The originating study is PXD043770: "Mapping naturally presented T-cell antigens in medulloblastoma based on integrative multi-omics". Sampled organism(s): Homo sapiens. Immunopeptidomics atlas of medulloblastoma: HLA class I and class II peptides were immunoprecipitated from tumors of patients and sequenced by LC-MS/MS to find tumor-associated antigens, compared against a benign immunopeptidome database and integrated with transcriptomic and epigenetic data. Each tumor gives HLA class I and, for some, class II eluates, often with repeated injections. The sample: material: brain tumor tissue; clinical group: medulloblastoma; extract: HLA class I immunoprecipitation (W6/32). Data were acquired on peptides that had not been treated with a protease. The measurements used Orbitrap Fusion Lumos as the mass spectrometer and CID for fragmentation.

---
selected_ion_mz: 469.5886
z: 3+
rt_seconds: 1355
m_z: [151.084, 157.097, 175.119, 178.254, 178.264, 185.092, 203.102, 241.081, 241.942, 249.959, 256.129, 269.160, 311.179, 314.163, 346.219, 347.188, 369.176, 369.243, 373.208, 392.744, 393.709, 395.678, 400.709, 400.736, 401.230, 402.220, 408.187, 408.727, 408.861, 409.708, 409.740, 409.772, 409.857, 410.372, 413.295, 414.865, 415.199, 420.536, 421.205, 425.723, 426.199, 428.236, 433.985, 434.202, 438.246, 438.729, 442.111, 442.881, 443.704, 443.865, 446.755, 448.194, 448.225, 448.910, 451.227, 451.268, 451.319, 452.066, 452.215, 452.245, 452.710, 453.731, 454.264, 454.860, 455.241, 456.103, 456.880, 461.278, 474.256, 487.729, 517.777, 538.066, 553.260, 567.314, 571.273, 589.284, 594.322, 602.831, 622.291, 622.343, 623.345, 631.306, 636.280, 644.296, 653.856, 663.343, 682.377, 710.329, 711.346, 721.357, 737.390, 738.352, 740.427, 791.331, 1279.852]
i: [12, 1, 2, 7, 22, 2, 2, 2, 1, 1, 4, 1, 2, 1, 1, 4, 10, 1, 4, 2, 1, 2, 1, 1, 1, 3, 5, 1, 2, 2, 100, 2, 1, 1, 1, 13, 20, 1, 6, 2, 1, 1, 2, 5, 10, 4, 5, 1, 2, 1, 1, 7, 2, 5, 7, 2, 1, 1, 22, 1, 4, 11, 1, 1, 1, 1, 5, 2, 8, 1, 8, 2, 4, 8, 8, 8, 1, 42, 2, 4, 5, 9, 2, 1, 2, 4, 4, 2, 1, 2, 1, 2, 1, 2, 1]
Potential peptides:
- TTAVTDPRYRAR, 99%
Calculated mass: 1405.7426 Da; Mass error: +1.0 ppm; Matched intensity: 41%; Bond coverage: 6 of 11; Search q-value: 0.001; Source protein: Angiomotin-like protein 2 (AMOTL2, Q9Y2J4); Taxon: Homo sapiens
Interpreted peaks: 175.119 is y1; 185.092 is b2-H2O; 203.102 is b2; 256.129 is b3-H2O; 373.208 is b4; 401.230 is y6-NH3++; 402.220 is y10+++; 409.740 is y6++; 474.256 is b5; 517.777 is y8++; 567.314 is y9++; 571.273 is b6-H2O; 589.284 is b6; 594.322 is y10-NH3++; 602.831 is y10++